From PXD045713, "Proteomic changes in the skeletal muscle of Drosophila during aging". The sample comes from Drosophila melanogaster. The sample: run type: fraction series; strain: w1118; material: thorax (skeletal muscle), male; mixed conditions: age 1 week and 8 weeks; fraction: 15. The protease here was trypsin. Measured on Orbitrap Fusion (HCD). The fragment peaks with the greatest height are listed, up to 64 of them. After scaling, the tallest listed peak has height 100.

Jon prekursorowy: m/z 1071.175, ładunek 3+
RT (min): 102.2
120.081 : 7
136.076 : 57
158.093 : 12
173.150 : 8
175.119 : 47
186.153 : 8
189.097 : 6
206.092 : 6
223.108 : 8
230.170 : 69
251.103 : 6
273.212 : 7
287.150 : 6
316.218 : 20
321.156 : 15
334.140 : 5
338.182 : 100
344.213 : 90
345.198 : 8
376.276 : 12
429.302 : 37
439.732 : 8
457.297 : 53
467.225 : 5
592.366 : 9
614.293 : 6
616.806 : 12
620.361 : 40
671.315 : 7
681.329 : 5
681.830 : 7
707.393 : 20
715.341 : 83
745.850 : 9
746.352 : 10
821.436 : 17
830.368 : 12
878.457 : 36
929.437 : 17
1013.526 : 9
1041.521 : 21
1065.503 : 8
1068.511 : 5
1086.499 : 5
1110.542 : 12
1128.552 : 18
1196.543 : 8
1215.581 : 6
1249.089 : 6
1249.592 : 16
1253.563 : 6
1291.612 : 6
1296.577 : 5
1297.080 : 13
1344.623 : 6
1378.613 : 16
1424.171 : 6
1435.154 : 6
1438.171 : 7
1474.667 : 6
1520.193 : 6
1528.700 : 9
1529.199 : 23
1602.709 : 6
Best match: [TMT6plex]-NIYSNGYSYTSIEEEFRVDTFEYR, probability 99%
Modified residues: a TMT 6/10/11-plex tag on the N-terminus
Molecular formula: C142[13C]4H208N33[15N]O48
Theoretical neutral mass: 3210.4985 Da
Order not shown by the fragments: T10-E13, F16-R17
Identified fragments: 175.119 = y1, 338.182 = y2, 467.225 = y3, 614.293 = y4, 715.341 = y5, 830.368 = y6, 929.437 = y7, 616.806 = y9++, 681.329 = y10++, 745.850 = y11++, 1296.577 = y21++, 344.213 = b1, 457.297 = b2, 620.361 = b3, 707.393 = b4, 821.436 = b5, 878.457 = b6, 1041.521 = b7, 1128.552 = b8, 1291.612 = b9, 1249.089 = b19++, 158.093 = y1-NH3, 321.156 = y2-NH3, 1068.511 = y8-NH3, 1215.581 = y9-NH3, 1344.623 = y10-NH3, 1602.709 = y12-NH3, 1110.542 = b8-H2O, 316.218 = a1, 429.302 = a2, 592.366 = a3, 1013.526 = a7, 1065.503 = precursor-NH3+++, 223.108 = internal-YS-CO, 251.103 = internal-YS, 120.081 = imm F, 136.076 = imm Y, 230.170 = tag ion, 681.830 = y10++ isotope, 746.352 = y11++ isotope, 1249.592 = b19++ isotope, 1297.080 = y21++ isotope